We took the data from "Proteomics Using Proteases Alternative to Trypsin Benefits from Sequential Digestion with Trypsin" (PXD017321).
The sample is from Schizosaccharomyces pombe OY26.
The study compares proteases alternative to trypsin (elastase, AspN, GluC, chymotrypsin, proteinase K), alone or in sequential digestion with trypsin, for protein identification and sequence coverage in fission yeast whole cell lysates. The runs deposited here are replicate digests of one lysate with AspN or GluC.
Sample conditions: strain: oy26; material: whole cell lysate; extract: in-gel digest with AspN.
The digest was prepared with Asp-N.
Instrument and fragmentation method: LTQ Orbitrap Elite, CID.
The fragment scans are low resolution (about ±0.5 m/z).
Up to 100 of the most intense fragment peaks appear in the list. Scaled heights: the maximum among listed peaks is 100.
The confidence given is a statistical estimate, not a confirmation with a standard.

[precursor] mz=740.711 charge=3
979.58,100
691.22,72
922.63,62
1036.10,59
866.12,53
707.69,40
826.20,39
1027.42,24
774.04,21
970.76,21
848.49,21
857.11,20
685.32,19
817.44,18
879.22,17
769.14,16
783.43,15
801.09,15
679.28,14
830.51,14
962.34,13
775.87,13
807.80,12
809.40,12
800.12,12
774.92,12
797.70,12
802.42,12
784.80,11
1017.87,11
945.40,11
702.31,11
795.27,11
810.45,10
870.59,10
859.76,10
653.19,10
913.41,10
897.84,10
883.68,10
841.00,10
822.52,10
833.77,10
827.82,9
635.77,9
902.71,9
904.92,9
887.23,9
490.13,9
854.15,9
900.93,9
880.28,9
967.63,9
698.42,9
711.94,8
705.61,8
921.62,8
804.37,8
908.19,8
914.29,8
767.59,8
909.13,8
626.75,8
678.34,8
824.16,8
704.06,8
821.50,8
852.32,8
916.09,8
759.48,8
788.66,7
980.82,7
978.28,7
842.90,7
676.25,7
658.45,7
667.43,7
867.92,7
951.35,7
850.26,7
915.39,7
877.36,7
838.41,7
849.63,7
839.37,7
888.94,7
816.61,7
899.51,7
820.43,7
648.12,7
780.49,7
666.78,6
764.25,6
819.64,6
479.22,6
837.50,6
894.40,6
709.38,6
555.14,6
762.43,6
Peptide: EQGPLPFKVLC(+57.02)GSPGYINLM 0.99
Calculated mass: 2219.1119 Da; Neutral mass: 2219.111 Da; Stretches of unproven order: E1-P4, F7-C11, P14-G15
Fragment annotation:
979.58	b18²⁺
922.63	b17²⁺
1036.10	b19²⁺
866.12	b16²⁺
707.69	b13²⁺
848.49	y15²⁺
800.12	y14²⁺
653.19	y5
904.92	y16²⁺
490.13	y4
951.35	y9
894.40	y8